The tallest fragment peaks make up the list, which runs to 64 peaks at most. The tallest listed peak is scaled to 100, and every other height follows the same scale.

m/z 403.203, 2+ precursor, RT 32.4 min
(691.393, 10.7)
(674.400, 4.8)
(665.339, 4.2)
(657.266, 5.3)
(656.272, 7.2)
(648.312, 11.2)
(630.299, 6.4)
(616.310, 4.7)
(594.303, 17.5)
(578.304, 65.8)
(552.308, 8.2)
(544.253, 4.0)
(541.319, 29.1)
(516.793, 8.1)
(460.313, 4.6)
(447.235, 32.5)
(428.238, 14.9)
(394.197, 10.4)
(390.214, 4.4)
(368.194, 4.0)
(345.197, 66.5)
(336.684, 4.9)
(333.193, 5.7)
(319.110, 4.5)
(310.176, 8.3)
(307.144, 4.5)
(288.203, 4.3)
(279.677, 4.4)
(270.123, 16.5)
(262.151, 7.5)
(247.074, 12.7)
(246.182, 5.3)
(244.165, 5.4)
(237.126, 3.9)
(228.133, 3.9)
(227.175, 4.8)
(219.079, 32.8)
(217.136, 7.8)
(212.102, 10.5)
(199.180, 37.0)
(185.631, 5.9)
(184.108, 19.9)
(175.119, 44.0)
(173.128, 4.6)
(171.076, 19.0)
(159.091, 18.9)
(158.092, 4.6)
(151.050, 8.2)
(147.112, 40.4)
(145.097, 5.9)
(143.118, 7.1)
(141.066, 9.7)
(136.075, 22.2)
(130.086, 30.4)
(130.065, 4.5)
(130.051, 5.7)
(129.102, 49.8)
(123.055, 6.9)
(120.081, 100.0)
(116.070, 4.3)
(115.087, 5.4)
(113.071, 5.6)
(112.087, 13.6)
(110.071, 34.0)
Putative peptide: GT(-18.01)AFGGWK
Match confidence: 90%
Share of listed intensity explained: 39%
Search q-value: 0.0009
Precursor neutral mass: 804.391 Da
Peak assignments: y1 = 147.112 | y2 = 333.193 | y3 = 390.214 | y4 = 447.235 | y5 = 594.303 | y6 = 665.339 | b2 = 141.066 | b3 = 212.102 | y1-H2O = 129.102 | y1-NH3 = 130.086 | y6-NH3 = 648.312 | b2-H2O = 123.055 | a2 = 113.071 | a3 = 184.108 | precursor-H2O^2+ = 394.197 | F immonium = 120.081 | W immonium = 159.091

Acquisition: Species in the dataset: Homo sapiens and Mus musculus. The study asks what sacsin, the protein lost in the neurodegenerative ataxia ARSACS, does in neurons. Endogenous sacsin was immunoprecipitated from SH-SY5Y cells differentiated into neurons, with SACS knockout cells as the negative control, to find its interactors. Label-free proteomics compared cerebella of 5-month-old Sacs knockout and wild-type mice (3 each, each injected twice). Cleaved with trypsin. Ions fragmented via HCD.